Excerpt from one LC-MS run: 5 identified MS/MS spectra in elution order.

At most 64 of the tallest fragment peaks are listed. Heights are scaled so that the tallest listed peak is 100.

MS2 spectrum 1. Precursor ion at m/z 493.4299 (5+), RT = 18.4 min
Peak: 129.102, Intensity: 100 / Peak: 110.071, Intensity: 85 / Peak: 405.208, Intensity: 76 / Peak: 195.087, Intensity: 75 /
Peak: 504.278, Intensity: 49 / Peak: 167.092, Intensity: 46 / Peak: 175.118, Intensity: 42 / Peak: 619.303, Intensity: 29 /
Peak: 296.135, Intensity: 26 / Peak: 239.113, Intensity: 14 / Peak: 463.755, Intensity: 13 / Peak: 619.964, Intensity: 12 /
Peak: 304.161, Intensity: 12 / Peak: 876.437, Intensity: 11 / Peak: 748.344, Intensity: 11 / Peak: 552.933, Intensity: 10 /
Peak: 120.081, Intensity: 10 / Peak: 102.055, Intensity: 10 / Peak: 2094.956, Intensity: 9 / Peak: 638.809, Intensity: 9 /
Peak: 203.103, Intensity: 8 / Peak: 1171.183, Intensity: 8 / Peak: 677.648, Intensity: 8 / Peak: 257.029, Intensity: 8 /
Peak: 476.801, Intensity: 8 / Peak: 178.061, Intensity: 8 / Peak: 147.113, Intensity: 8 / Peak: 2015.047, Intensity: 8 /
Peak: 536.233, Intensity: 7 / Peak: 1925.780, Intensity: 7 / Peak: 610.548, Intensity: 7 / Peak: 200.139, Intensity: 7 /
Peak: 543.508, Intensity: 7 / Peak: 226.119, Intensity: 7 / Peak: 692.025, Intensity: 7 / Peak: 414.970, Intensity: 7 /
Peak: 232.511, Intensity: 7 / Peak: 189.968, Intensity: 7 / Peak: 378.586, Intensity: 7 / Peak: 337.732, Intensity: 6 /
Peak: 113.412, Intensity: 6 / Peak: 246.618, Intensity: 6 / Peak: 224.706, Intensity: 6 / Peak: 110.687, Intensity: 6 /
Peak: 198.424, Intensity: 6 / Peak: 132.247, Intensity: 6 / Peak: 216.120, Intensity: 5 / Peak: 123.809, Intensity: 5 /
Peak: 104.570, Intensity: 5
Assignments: imm. H 110.07, y(3) 405.21, b(2) 195.09, y(4) 504.28, a(2) 167.09, y(1) 175.12, y(5) 619.30, b(3) 296.14, internal HT 239.11, y(2) 304.16, y(7) 876.44, y(6) 748.34, y(14)^3+ 552.93, imm. E 102.06, y(11)^2+ 638.81, y(18)^3+ 677.65, internal AK 200.14
Ranking:
#1 GHTHSSAEHDKNQSAKEDVTER, 99%
Intensity explained: 61%
Cleavages seen: 12 of 21
Protein: Sex comb on midleg-like protein 2 (SCML2, Q9UQR0)

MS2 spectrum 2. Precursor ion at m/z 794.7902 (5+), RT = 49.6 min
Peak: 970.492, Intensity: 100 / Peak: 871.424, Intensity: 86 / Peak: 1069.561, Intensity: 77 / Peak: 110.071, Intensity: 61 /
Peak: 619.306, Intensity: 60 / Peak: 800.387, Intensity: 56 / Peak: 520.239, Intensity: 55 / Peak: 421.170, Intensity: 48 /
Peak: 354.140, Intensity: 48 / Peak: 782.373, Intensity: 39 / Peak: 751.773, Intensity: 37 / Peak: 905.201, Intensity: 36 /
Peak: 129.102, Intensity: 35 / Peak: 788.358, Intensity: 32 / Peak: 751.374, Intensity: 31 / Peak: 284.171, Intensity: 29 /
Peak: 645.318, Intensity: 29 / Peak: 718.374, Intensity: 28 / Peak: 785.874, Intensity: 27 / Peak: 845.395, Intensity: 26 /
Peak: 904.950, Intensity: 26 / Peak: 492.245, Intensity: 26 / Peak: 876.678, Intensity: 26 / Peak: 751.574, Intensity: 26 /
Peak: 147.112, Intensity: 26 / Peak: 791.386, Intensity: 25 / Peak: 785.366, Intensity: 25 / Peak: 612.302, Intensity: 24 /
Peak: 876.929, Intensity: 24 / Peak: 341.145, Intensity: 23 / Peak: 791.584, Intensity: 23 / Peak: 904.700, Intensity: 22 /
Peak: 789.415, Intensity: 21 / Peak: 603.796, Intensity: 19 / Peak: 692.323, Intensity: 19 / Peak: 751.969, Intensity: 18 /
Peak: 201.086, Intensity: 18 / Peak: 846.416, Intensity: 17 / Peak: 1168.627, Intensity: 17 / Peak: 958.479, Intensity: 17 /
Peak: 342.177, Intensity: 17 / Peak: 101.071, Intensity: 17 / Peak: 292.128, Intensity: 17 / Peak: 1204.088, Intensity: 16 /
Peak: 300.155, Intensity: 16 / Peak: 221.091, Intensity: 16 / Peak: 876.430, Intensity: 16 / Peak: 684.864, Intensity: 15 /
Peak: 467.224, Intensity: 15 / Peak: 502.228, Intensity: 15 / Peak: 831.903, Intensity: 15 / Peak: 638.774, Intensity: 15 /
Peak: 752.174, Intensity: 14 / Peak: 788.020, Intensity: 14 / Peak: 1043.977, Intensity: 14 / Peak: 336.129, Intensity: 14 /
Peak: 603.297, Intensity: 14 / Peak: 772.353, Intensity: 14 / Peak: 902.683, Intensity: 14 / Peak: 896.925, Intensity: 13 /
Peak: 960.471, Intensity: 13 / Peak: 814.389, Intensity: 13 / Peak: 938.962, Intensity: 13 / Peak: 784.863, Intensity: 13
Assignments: imm. H 110.07, b(3) 354.14, y(14)^2+ 782.37, y(33)^5+ iso2 751.77, y(1)-H2O 129.10, y(33)^5+ 751.37, y(6) 645.32, y(8) 845.40, y(33)^5+ iso1 751.57, y(1) 147.11, y(11)^2+ 612.30, internal PQD 341.15, y(11)-NH3^2+ 603.80, y(33)^5+ iso3 751.97, b(15)^2+ 846.42, y(9) 958.48, imm. Q 101.07, b(4) 467.22, y(15)^2+ 831.90, b(3)-H2O 336.13, y(11)-H2O^2+ 603.30, y(17)^2+ 960.47
Ranking:
#1 SEHLSVRPQTALEENETQKEVPQDQHLEAPADQSK as its M+1 isotope, 85%
#2 none of these, 15%
Intensity explained: 32%
Cleavages seen: 12 of 34
Protein: Small ribosomal subunit protein mS23 (MRPS23, Q9Y3D9)

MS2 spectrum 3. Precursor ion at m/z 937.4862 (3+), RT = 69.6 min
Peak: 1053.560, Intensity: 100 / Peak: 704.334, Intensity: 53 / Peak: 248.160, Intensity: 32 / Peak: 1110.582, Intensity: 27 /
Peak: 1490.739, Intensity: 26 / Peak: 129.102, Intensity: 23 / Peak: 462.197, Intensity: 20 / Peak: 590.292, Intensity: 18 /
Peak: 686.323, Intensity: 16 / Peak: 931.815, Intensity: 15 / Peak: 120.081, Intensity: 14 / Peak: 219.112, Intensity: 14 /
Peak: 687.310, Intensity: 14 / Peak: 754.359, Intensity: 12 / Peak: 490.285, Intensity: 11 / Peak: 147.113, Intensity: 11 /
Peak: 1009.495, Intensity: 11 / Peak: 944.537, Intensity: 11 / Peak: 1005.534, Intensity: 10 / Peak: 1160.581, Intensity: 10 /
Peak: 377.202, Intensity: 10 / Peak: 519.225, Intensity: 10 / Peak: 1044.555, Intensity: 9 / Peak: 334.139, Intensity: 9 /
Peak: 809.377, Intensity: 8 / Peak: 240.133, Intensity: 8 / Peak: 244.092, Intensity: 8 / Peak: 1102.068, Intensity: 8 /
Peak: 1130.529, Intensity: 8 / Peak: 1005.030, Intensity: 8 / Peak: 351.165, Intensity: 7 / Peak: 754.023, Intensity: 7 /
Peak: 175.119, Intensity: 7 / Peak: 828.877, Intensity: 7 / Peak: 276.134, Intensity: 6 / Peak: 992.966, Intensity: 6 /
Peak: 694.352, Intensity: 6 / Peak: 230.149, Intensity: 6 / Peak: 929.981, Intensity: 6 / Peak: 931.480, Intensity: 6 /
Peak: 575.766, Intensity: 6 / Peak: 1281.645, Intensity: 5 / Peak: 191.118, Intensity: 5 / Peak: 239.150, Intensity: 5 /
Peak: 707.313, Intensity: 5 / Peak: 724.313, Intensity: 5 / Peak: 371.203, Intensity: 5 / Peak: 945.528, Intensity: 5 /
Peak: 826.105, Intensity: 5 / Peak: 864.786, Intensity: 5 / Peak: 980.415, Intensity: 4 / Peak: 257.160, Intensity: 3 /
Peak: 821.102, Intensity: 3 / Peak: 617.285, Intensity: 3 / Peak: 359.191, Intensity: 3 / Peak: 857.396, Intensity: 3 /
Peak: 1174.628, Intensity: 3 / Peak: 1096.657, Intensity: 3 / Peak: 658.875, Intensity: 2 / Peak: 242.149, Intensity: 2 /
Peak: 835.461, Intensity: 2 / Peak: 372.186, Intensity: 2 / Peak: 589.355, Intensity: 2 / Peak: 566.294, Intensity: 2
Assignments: y(19)^2+ 1053.56, b(6) 704.33, y(2) 248.16, y(20)^2+ 1110.58, y(1)-H2O 129.10, b(4) 462.20, b(5) 590.29, b(6)-H2O 686.32, parent-NH3^3+ iso1 931.82, imm. F 120.08, b(2) 219.11, b(6)-NH3 687.31, y(4) 490.29, y(1) 147.11, y(18)^2+ iso1 1005.53, b(21)^2+ 1160.58, y(3) 377.20, y(19)-H2O^2+ 1044.56, b(3) 334.14, internal DQ 244.09, y(18)^2+ 1005.03, y(2)-H2O 230.15, parent-NH3^3+ 931.48, b(23)^2+ 1281.65, a(2) 191.12, internal QKN 371.20, y(22)^3+ 826.11, internal QK 257.16, y(3)-H2O 359.19, b(15)^2+ 857.40, y(21)^2+ 1174.63, y(10) 1096.66, y(15)^2+ 835.46, internal DQK 372.19, y(5) 589.36
Ranking:
#1 FADQKNPPNQSSNERPPSLLVIETK as its M+1 isotope, 90%
Intensity explained: 70%
Cleavages seen: 13 of 24
Protein: U2 snRNP-associated SURP motif-containing protein (U2SURP, O15042)

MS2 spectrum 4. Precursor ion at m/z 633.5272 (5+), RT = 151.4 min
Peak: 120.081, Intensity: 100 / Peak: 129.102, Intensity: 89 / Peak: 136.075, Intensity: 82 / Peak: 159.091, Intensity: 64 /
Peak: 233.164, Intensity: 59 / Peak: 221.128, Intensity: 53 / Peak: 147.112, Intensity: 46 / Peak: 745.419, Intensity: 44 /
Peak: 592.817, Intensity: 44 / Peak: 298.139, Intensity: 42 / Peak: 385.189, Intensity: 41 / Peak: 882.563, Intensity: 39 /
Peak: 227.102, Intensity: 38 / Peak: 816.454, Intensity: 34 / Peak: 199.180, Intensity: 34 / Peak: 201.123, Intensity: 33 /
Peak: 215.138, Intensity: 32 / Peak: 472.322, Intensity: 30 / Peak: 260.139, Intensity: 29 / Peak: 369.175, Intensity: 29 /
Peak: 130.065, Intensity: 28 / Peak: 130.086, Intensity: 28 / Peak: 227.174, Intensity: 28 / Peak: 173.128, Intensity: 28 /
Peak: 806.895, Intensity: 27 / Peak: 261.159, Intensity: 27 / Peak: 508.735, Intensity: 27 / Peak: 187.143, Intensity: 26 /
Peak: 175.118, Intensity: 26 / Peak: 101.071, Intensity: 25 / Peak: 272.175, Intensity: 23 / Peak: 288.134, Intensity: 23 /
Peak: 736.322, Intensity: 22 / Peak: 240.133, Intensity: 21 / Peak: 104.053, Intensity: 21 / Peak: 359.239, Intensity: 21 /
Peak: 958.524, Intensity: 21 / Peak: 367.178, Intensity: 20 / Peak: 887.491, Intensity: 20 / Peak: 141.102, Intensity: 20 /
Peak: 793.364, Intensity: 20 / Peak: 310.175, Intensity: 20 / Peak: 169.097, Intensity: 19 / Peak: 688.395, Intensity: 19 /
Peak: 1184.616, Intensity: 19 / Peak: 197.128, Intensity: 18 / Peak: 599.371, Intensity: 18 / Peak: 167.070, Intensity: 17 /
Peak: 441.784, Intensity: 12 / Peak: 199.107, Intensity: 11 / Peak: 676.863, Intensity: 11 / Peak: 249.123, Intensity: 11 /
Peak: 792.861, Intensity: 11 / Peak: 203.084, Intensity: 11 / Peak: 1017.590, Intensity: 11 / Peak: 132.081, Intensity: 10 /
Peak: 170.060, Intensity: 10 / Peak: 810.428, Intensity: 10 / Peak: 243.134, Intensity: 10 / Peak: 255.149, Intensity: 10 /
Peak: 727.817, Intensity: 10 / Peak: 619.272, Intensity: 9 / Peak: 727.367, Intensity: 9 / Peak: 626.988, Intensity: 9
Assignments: imm. F 120.08, imm. W 159.09, a(2) 233.16, y(7) 745.42, y(12)^2+ 592.82, internal APE 298.14, y(8) 816.45, y(4) 472.32, internal APEA 369.18, b(2) 261.16, y(1) 175.12, imm. Q 101.07, b(12)^2+ 736.32, y(3) 359.24, y(10) 958.52, y(9) 887.49, b(13)^2+ iso1 793.36, y(6) 688.40, y(12) 1184.62, y(14)^2+ 676.86, b(13)^2+ 792.86
Ranking:
#1 FLSPEQHAC(cam)SWQLLLPAPEAAAGSELALR as its M+1 isotope, 90%
Intensity explained: 39%
Cleavages seen: 13 of 28
Protein: Fibroblast growth factor-binding protein 3 (FGFBP3, Q8TAT2)

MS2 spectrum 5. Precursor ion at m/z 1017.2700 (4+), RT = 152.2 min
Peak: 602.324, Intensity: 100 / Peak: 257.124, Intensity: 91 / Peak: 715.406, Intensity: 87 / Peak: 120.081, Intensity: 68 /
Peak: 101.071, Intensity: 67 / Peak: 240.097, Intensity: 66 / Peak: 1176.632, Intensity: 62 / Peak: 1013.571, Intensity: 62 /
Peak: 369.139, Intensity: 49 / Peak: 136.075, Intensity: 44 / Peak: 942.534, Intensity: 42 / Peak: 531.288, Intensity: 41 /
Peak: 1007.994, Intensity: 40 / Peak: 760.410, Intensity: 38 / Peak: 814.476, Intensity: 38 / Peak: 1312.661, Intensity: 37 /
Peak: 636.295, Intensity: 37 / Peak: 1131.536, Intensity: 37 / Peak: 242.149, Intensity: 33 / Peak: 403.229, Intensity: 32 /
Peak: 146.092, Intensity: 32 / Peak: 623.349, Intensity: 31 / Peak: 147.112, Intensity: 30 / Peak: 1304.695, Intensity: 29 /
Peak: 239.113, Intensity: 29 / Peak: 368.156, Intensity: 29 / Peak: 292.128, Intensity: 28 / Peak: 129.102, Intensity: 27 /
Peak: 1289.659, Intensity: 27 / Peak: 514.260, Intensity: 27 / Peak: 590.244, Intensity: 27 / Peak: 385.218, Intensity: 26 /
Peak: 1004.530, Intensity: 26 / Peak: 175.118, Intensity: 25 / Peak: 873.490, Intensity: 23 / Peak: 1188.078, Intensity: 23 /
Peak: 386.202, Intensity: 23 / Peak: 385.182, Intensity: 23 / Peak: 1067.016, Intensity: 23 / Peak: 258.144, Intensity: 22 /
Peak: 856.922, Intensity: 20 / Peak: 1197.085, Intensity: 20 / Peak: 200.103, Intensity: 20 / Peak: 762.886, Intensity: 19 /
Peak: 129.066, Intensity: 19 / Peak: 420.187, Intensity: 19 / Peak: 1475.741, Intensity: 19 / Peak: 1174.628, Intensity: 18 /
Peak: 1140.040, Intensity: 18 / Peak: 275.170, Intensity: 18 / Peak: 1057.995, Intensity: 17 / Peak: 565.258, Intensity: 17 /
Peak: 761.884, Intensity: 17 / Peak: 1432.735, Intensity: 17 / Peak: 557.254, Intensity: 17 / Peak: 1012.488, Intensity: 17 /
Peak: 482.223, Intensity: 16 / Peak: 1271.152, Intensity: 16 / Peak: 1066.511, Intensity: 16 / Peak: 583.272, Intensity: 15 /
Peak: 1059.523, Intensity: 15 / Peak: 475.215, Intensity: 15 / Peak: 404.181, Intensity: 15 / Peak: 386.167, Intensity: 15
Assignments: y(5) 602.32, b(2) 257.12, y(6) 715.41, imm. F 120.08, a(1) 101.07, b(2)-NH3 240.10, y(10) 1176.63, y(9) 1013.57, b(3)-NH3 369.14, imm. Y 136.08, y(8) 942.53, y(4) 531.29, y(7) 814.48, b(18)-NH3^2+ 1131.54, internal LQ 242.15, y(3) 403.23, y(1) 147.11, y(11) 1304.70, b(2)-H2O 239.11, b(3)-H2O 368.16, internal YQ 292.13, y(1)-H2O 129.10, y(4)-NH3 514.26, y(3)-H2O 385.22, b(19)-NH3^2+ 1188.08, y(3)-NH3 386.20, internal QQQ 385.18, b(17)^2+ iso1 1067.02, y(2)-NH3 258.14, b(14)^2+ 856.92, internal AQ 200.10, internal QYQ 420.19, b(18)^2+ 1140.04, y(2) 275.17, b(17)-NH3^2+ 1058.00, b(4)-NH3 482.22, b(17)^2+ 1066.51, b(5)-NH3 583.27, b(3) 386.17
Ranking:
#1 QQELTALYQMQHLQYQQFLIQQQYAQVLAQQQK as its M+1 isotope, 85%
#2 none of these, 15%
Intensity explained: 71%
Cleavages seen: 16 of 32
Protein: GRB10-interacting GYF protein 2 (GIGYF2, Q6Y7W6)

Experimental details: The sample is from Homo sapiens. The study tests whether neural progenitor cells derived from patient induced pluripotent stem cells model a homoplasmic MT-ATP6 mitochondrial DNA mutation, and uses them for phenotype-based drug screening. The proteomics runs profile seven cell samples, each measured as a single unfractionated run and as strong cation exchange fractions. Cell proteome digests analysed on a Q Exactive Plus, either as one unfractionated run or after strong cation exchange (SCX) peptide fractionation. Experimental condition: method: strong cation exchange fractionation; extract: strong cation exchange peptide fraction; fraction: SCX fraction X. The protease here was trypsin. Fragmentation mode: HCD.